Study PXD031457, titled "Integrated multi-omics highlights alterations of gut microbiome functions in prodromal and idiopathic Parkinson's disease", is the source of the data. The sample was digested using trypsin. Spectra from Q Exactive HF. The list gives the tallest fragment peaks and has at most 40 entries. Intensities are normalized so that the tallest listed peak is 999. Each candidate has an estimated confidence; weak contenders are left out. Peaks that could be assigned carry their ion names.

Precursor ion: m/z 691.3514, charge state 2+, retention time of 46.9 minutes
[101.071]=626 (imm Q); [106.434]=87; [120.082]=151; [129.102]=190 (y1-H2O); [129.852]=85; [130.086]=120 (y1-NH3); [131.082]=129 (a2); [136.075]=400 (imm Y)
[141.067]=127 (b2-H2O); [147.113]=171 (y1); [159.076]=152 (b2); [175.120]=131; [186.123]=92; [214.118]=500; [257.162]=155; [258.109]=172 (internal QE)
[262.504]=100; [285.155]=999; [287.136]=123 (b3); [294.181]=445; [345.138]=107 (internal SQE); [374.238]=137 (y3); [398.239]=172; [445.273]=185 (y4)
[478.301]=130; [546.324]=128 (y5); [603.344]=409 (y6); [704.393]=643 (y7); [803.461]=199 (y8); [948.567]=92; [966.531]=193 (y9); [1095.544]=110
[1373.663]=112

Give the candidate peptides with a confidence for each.
ASQEYVTGTANLK - 99%